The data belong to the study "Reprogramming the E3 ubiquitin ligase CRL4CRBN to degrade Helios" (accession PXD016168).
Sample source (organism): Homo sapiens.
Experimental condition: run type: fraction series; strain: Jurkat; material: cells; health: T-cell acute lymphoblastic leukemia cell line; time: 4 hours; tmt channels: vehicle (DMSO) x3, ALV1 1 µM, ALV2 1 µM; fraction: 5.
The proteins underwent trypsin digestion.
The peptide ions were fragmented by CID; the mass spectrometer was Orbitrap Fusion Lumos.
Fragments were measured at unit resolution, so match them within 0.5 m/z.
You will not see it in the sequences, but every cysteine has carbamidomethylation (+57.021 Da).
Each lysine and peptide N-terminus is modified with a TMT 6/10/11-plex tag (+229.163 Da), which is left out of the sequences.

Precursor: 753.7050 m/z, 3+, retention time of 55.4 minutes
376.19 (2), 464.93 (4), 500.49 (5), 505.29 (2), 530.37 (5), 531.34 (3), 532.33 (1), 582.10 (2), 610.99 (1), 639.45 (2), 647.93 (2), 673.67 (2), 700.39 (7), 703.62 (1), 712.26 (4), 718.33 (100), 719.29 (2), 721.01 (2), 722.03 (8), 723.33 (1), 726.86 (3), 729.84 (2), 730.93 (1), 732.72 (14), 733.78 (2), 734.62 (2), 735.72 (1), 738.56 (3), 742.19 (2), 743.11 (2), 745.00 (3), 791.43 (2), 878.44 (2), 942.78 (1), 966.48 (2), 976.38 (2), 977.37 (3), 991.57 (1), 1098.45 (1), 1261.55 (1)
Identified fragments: b5 791.43, b6^2 464.93, b7^2 500.49, y6-NH3 966.48
Proposed peptide: ESVVFHAYGGSM(+15.99)EDEK
Certainty: 90%
Modifications: oxidation on M12 | Explained intensity: 6% | Cleavages seen: 3 of 15 | Precursor neutral mass: 2258.093 Da | Order taken from the database: E1-F5, Y8-K16